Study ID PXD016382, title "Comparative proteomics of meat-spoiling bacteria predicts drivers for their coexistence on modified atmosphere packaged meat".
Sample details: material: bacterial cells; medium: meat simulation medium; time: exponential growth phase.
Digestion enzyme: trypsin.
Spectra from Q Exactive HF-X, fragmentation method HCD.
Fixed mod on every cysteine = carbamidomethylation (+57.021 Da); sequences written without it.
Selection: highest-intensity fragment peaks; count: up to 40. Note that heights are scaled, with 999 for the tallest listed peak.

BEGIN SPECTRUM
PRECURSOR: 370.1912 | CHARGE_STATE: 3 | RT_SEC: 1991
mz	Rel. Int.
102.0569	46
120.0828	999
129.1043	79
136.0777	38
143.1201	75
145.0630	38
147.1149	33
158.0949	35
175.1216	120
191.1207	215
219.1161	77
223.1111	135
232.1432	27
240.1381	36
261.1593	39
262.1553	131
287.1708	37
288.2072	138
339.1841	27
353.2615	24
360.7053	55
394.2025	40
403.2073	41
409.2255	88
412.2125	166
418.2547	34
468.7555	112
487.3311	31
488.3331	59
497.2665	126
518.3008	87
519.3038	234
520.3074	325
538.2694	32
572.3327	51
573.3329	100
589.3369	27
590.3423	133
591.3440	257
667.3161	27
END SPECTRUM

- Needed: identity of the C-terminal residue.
  R, that is, arginine.

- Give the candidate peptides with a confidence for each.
  DGIREEFSR (secure, 99%)

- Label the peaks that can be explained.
  immonium E 102.0569, immonium F 120.0828, a2 145.0630, y1-NH3 158.0949, y1 175.1216, y2 262.1553, y6-H2O²⁺ 403.2073, y3 409.2255, y6²⁺ 412.2125, y7²⁺ 468.7555, y8²⁺ 497.2665, y4 538.2694, y5 667.3161

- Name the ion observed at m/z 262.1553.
  m/z 262.1553: y2, the last 2 residues (SR), charge 1+.

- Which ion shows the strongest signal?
  The ion at m/z 120.0828 is immonium F, corresponding to the immonium ion of phenylalanine.